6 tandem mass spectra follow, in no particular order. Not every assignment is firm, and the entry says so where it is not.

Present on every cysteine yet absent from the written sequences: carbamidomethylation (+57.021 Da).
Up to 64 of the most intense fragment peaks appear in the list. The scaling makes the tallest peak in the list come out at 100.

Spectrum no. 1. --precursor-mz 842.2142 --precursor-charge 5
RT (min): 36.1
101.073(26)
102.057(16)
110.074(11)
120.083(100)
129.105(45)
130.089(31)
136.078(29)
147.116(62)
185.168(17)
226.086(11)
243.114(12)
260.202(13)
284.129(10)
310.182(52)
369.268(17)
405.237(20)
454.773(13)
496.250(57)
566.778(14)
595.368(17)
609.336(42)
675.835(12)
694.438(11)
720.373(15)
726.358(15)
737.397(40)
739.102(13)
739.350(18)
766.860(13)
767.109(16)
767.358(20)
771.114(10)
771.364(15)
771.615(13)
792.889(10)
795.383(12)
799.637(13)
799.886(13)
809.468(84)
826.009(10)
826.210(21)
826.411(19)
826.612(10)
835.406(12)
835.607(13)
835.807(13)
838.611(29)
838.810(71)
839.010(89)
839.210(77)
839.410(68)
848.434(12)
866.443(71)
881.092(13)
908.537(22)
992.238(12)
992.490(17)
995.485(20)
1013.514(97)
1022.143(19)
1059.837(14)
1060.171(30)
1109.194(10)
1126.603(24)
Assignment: CYAKVFDEFKPLVEEPQNLIKQNCELFEQLGEYK selected as M+1 (0.30); or CYAKVFDEFKPLVEEPQNLIKQN[Deamidated]CELFEQLGEYK (0.10); or CYAKVFDEFKPLVEEPQN[Deamidated]LIKQNCELFEQLGEYK (0.10); or CYAKVFDEFKPLVEEPQNLIKQ[Deamidated]NCELFEQLGEYK (0.05)
Measured neutral mass: 4206.035 Da (M+1 peak)
Marked peaks, assuming the first:
147.116 y1
310.182 y2
496.250 y4
609.336 y5
737.397 y6
866.443 y7
1013.514 y8
1126.603 y9
129.105 y1-H2O
130.089 y1-NH3
720.373 y6-NH3
848.434 y7-H2O
694.438 internal-PQNLIK
101.073 imm Q
102.057 imm E
120.083 imm F
136.078 imm Y

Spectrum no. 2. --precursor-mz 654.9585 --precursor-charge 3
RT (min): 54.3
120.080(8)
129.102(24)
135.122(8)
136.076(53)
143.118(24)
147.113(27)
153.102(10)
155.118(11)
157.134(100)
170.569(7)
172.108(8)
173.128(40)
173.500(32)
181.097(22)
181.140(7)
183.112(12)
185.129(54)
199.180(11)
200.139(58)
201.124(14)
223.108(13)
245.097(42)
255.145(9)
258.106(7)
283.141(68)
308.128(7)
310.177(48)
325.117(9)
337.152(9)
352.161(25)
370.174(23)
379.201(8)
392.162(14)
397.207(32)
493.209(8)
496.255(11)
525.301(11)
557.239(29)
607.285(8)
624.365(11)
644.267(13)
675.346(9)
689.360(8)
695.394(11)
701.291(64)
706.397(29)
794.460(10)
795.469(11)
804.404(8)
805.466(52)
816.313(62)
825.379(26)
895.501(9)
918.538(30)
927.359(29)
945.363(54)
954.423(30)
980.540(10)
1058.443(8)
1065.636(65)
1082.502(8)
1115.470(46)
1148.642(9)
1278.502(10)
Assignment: AIMPGQSYGLEDGSCSYK (0.99)
Cleavages seen: 11 of 17
Measured neutral mass: 1961.854 Da
Order not shown by the fragments: A1-I2, M3-Y8
Marked peaks:
147.113 y1
310.177 y2
397.207 y3
557.239 y4
644.267 y5
701.291 y6
816.313 y7
945.363 y8
1058.443 y9
1115.470 y10
185.129 b2
129.102 y1-H2O
379.201 y3-H2O
927.359 y8-H2O
157.134 a2
283.141 internal-PGQ
370.174 internal-PGQS
136.076 imm Y

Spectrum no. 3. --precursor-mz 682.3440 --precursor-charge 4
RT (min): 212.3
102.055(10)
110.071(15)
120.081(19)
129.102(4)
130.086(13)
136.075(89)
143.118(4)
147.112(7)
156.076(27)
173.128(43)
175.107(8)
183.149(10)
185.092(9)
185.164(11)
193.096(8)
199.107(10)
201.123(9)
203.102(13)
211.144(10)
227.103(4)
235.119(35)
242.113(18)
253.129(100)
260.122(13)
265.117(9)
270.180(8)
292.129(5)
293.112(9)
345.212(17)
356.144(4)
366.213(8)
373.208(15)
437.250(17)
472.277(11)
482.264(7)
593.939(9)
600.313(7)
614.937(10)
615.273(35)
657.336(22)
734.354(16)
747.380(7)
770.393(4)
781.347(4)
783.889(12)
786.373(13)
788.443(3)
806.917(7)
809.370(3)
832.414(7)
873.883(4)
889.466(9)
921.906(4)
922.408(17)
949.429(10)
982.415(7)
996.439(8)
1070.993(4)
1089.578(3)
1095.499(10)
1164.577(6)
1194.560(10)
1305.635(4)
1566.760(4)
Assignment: TTGIVLDSGDGVTHNVPIYEGYALPH selected as M+1 (0.90)
Cleavages seen: 16 of 25
Measured neutral mass: 2725.347 Da (M+1 peak)
Order not shown by the fragments: D7-N15
Marked peaks:
156.076 y1
253.129 y2
366.213 y3
437.250 y4
600.313 y5
657.336 y6
786.373 y7
949.429 y8
1070.993 y20²⁺
203.102 b2
260.122 b3
373.208 b4
472.277 b5
734.354 b15²⁺
1566.760 b16
783.889 b16²⁺
832.414 b17²⁺
235.119 y2-H2O
185.092 b2-H2O
242.113 b3-H2O
175.107 a2
345.212 a4
173.128 internal-VT-CO
183.149 internal-PI-CO
201.123 internal-VT
211.144 internal-PI
265.117 internal-YE-CO
270.180 internal-GIV
292.129 internal-GYA
293.112 internal-YE
102.055 imm E
110.071 imm H
136.075 imm Y

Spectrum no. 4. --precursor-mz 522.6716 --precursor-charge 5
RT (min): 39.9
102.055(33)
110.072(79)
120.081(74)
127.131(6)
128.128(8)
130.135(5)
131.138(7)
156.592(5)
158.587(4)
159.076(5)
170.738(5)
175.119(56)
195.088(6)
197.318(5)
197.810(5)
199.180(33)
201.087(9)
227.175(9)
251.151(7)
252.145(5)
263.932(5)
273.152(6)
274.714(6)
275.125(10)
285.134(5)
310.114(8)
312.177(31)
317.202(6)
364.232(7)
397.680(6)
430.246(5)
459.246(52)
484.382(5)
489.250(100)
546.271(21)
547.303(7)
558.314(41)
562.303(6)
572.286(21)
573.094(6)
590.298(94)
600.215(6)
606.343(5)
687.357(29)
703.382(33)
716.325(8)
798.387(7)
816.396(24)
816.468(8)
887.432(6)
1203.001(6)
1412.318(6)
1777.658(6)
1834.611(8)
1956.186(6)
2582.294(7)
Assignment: TKSGDTLLLLHHGDFSAEEVFHR (0.90)
Cleavages seen: 7 of 22
Measured neutral mass: 2608.322 Da
Order not shown by the fragments: T1-S16
Marked peaks:
175.119 y1
312.177 y2
156.592 y2²⁺
459.246 y3
558.314 y4
687.357 y5
816.396 y6
887.432 y7
798.387 y6-H2O
159.076 internal-SA
195.088 internal-HG
199.180 internal-LL-CO
201.087 internal-AE
227.175 internal-LL
251.151 internal-LH
275.125 internal-HH
285.134 internal-FH
310.114 internal-HGD
364.232 internal-LLH
102.055 imm E
110.072 imm H
120.081 imm F

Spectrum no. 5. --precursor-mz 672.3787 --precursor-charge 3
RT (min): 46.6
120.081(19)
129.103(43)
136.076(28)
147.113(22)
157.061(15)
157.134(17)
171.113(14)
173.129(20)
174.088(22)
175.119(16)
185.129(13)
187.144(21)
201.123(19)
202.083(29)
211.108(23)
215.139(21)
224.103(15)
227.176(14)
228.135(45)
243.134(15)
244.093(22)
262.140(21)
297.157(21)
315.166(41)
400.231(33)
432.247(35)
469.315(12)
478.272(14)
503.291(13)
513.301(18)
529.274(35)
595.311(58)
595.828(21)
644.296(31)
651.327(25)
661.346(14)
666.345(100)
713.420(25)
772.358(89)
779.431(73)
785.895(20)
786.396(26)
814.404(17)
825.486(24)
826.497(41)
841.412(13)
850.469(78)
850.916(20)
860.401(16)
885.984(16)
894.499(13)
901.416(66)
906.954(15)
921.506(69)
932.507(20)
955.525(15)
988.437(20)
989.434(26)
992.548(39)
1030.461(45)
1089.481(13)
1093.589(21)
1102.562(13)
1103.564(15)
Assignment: VLRVIN[Deamidated]EPTAAALAYGLDK (0.60); or VLR[Deamidated]VINEPTAAALAYGLDK (0.40)
Measured neutral mass: 2014.114 Da
Marked peaks, assuming the first:
147.113 y1
262.140 y2
432.247 y4
595.311 y5
666.345 y6
779.431 y7
850.469 y8
921.506 y9
992.548 y10
1093.589 y11
595.828 y12²⁺
825.486 b7
129.103 y1-H2O
503.291 b9-H2O²⁺
315.166 internal-TAAA
136.076 imm Y

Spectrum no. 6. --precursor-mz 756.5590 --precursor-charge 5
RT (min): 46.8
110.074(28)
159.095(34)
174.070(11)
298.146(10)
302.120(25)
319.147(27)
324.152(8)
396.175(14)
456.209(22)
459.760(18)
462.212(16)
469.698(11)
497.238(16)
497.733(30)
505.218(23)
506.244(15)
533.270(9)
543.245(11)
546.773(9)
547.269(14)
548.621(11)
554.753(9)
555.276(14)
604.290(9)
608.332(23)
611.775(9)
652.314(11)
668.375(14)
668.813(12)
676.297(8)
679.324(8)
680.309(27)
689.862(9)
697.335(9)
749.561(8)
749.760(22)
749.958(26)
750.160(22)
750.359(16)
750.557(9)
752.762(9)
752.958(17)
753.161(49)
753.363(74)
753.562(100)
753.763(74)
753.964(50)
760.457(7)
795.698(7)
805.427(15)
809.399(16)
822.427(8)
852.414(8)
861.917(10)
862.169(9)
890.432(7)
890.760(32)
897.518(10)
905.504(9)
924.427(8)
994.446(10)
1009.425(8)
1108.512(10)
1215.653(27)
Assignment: QFHFHWGAVNEGGSEHTVDGHAYPAELHLVHWN (0.60)
Measured neutral mass: 3777.759 Da
Marked peaks:
555.276 y4
689.862 y11²⁺
1108.512 b30³⁺
543.245 b4-NH3
994.446 b8-NH3
546.773 b9-H2O²⁺
752.958 p-H2O⁵⁺
753.161 p-NH3⁵⁺
110.074 imm H
753.363 p-NH3⁵⁺ M+1
753.562 p-NH3⁵⁺ M+2
753.763 p-NH3⁵⁺ M+3

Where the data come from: The sample was obtained from Homo sapiens. Precursor fragmentation: HCD.